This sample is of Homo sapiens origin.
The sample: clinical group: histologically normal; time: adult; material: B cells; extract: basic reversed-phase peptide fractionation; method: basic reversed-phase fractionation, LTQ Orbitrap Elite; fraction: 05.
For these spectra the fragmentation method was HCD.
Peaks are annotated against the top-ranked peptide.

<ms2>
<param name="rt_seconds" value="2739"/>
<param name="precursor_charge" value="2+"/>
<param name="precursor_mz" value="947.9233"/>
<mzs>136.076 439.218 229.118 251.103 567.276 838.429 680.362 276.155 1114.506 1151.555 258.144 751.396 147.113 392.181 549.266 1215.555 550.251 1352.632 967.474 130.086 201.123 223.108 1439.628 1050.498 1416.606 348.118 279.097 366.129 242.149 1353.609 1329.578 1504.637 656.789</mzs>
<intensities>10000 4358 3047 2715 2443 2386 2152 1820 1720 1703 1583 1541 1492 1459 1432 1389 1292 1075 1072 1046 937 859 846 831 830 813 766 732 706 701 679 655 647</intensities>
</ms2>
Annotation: y_1 = 147.113; y_2 = 276.155; y_3 = 439.218; y_4 = 567.276; y_5 = 680.362; y_6 = 751.396; y_7 = 838.429; y_8 = 967.474; y_9 = 1114.506; y_10 = 1215.555; b_2 = 229.118; b_3 = 392.181; y_1-17 = 130.086; y_2-18 = 258.144; y_4-18 = 549.266; y_4-17 = 550.251; y_10-64 = 1151.555; y_11-17^2 = 656.789; y_12-64 = 1352.632; a_2 = 201.123; int YS-28 = 223.108; int LQ = 242.149; int YS = 251.103; int DY = 279.097; int DYS-18 = 348.118; int DYS = 366.129; imm(Y) = 136.076
Peptide matches:
* LDYSSNTM(ox)ESALQYEK (99%)
Calculated monoisotopic mass: 1893.8302 Da
Mass error: +1.0 ppm
Intensity explained: 92%
Bond coverage: 12 of 15
From protein: Cysteine--tRNA ligase, cytoplasmic (CARS1, P49589)
Location: 442-457
Precursor neutral mass: 1893.832 Da